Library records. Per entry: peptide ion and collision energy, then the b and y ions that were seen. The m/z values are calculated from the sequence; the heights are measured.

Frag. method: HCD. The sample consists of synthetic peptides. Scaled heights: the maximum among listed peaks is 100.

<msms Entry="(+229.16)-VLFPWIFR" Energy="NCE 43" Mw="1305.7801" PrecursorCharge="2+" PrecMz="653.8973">
<mass>175.119 322.187 329.239 435.271 442.323 589.391 621.351 686.444 718.404 865.472 872.523 978.556</mass>
<intensity>75 17 78 8 82 100 4 6 21 9 12 14</intensity>
<assignment>"y1" "y2" "b1" "y3" "b2" "b3" "y4" "b4" "y5" "y6" "b5" "y7"</assignment>
</msms>

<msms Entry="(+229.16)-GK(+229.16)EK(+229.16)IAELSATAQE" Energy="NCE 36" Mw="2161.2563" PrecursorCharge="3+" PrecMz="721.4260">
<mass>148.060 276.119 347.156 387.250 448.204 565.879 622.421 644.450 657.939 722.461 773.492 779.003 822.519 858.037 908.561 944.080</mass>
<intensity>24 40 10 2 2 19 19 5 21 100 5 43 64 43 31 10</intensity>
<assignment>"y1" "y2" "y3" "b3²⁺" "y4" "b4²⁺" "b5²⁺" "b2" "b6²⁺" "b7²⁺" "b3" "b8²⁺" "b9²⁺" "b10²⁺" "b11²⁺" "b12²⁺"</assignment>
</msms>

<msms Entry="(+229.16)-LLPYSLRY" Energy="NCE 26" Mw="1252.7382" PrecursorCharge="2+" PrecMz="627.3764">
<mass>182.081 343.254 451.266 456.338 536.839 716.454 798.414 803.486 911.499 916.570</mass>
<intensity>5 56 4 73 83 24 100 27 57 18</intensity>
<assignment>"y1" "b1" "y3" "b2" "b7²⁺" "b4" "y6" "b5" "y7" "b6"</assignment>
</msms>

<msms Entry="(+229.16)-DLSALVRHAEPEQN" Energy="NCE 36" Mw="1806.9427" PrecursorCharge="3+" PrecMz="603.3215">
<mass>133.061 261.119 345.197 458.281 487.215 492.806 545.313 561.335 596.854 616.350 661.375 709.901 729.434 774.423 828.503 838.452 984.604</mass>
<intensity>25 9 12 6 9 17 6 19 23 11 100 6 8 29 3 5 1</intensity>
<assignment>"y1" "y2" "b1" "b2" "y4" "b7²⁺" "b3" "b8²⁺" "b9²⁺" "b4" "b10²⁺" "b11²⁺" "b5" "b12²⁺" "b6" "b13²⁺" "b7"</assignment>
</msms>

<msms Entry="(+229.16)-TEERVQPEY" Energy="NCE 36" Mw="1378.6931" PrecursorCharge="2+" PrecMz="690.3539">
<mass>182.081 331.218 373.206 408.177 460.260 486.769 589.303 599.817 745.404 791.405 844.473 920.447 972.531 1049.490</mass>
<intensity>36 25 47 78 47 67 42 100 22 38 24 71 22 24</intensity>
<assignment>"y1" "b1" "b4²⁺" "y3" "b2" "b6²⁺" "b3" "b8²⁺" "b4" "y6" "b5" "y7" "b6" "y8"</assignment>
</msms>

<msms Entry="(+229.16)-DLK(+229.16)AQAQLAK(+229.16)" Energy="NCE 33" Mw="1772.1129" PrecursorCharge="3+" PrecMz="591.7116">
<mass>344.731 345.197 376.276 408.273 443.792 447.313 458.281 507.821 543.340 560.397 607.369 658.427 663.911 688.456 699.429 714.969 759.493 815.539 887.551 958.588 1014.635 1085.672</mass>
<intensity>2 22 24 16 20 54 5 70 47 41 100 11 42 25 18 36 27 2 7 7 2 2</intensity>
<assignment>"y4²⁺" "b1" "y1" "b3²⁺" "b4²⁺" "y2" "b2" "b5²⁺" "b6²⁺" "y3" "b7²⁺" "y8²⁺" "b8²⁺" "y4" "b9²⁺" "y9²⁺" "y5" "b3" "y6" "y7" "b5" "b6"</assignment>
</msms>

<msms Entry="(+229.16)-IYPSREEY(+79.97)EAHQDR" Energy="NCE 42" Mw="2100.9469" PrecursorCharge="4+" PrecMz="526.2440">
<mass>175.119 278.135 290.146 313.654 343.254 418.204 423.755 488.277 499.690 506.318 532.886 552.798 555.263 562.257 587.241 626.300 643.286 674.313 690.402 706.783 738.834 755.343 774.353 798.826 880.357 998.373 1104.589</mass>
<intensity>72 54 25 13 56 100 10 9 2 50 2 59 37 2 1 14 1 27 4 2 48 5 14 10 5 2 1</intensity>
<assignment>"y1" "y4²⁺" "y2" "y5²⁺" "b1" "y3" "b5²⁺" "b6²⁺" "y7²⁺" "b2" "y12³⁺" "b7²⁺" "y4" "b11³⁺" "y13³⁺" "y5" "b13³⁺" "b8²⁺" "b4" "y10²⁺" "b9²⁺" "y6" "b10²⁺" "y12²⁺" "y13²⁺" "y7" "b7"</assignment>
</msms>

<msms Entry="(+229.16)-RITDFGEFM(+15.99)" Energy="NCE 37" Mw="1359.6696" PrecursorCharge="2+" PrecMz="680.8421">
<mass>166.053 313.122 358.219 386.271 431.753 460.264 524.785 598.319 600.403 715.430 862.498 919.520 1048.562 1195.631</mass>
<intensity>55 25 78 9 7 19 100 29 2 54 8 25 80 6</intensity>
<assignment>"y1" "y2" "b4²⁺" "b1" "b5²⁺" "b6²⁺" "b7²⁺" "b8²⁺" "b3" "b4" "b5" "b6" "b7" "b8"</assignment>
</msms>

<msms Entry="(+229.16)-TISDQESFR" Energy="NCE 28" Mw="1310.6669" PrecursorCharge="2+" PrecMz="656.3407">
<mass>175.119 322.187 331.218 409.219 444.302 531.334 646.361 666.321 774.419 781.348 868.380 903.462 981.464 990.494 1137.562</mass>
<intensity>20 5 20 27 13 6 100 95 9 3 14 26 10 10 6</intensity>
<assignment>"y1" "y2" "b1" "y3" "b2" "b3" "b4" "y5" "b5" "y6" "y7" "b6" "y8" "b7" "b8"</assignment>
</msms>

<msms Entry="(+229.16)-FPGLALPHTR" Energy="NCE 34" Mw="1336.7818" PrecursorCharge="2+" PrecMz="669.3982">
<mass>175.119 276.167 377.239 481.283 510.278 531.313 531.819 582.342 623.362 644.397 694.399 715.434 807.484 828.518 864.505 961.558 1062.630 1163.677</mass>
<intensity>14 2 75 2 14 2 3 3 3 6 5 13 2 18 5 100 2 4</intensity>
<assignment>"y1" "y2" "b1" "y9²⁺" "y4" "b3" "b8²⁺" "b9²⁺" "y5" "b4" "y6" "b5" "y7" "b6" "y8" "y9" "b8" "b9"</assignment>
</msms>

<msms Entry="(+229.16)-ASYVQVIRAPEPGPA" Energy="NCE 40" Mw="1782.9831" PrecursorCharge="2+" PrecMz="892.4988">
<mass>187.108 244.129 301.207 341.182 388.239 470.225 551.303 567.277 573.845 638.314 650.371 722.411 778.430 794.416 877.498 907.500 990.582 1006.568 1134.627 1233.695 1396.758 1483.790</mass>
<intensity>100 49 66 93 65 3 65 7 21 6 49 14 81 8 44 13 17 8 9 12 5 10</intensity>
<assignment>"y2" "y3" "b1" "y4" "b2" "y5" "b3" "y6" "b8²⁺" "y7" "b4" "b11²⁺" "b5" "y8" "b6" "y9" "b7" "y10" "y11" "y12" "y13" "y14"</assignment>
</msms>

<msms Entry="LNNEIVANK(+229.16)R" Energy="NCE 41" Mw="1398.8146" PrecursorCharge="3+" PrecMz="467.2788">
<mass>175.119 228.134 266.692 323.714 359.232 408.766 465.308 529.830 586.851 643.873 717.457 816.525 929.609</mass>
<intensity>87 28 8 6 42 100 80 26 36 23 25 27 8</intensity>
<assignment>"y1" "b2" "y2²⁺" "y3²⁺" "y4²⁺" "y5²⁺" "y6²⁺" "y7²⁺" "y8²⁺" "y9²⁺" "y4" "y5" "y6"</assignment>
</msms>

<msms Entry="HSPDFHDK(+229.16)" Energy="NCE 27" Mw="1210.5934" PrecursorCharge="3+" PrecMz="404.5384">
<mass>225.098 314.684 361.156 376.276 388.219 437.178 445.732 491.303 494.258 537.775 584.246 628.362</mass>
<intensity>57 81 12 57 88 24 10 100 55 35 29 13</intensity>
<assignment>"b2" "y3²⁺" "b6²⁺" "y1" "y4²⁺" "b4" "y5²⁺" "y2" "y6²⁺" "y7²⁺" "b5" "y3"</assignment>
</msms>